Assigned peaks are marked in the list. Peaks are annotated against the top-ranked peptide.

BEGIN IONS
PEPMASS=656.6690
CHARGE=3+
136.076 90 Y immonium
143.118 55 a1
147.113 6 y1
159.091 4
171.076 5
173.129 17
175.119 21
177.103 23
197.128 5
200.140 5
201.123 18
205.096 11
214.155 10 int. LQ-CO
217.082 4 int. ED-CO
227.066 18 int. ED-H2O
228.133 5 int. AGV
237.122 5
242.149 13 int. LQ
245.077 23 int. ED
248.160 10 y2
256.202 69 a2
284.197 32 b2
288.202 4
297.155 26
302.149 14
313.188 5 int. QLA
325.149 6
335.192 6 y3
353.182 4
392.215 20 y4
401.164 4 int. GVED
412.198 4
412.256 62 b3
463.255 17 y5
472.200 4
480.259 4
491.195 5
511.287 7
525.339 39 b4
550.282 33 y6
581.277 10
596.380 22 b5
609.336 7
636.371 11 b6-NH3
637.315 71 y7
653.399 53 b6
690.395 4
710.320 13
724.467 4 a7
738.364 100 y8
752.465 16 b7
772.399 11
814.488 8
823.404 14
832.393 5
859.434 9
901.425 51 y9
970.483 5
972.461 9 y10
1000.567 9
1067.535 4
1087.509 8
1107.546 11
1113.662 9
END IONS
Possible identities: {"(+57.02)-LLQLAGVEDAYTSSAGSTK": "likely"}
Measured neutral mass: 1966.985 Da

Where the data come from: The sample material stems from Verticillium dahliae JR2. The sample: strain: JR2; material: mycelium; medium: simulated xylem medium; time: 2 days; extract: GFP pull-down eluate. Digestion was done with trypsin. Mass spectrometer: Q Exactive HF. The software merged each recognised isotope cluster into one peak at charge 1.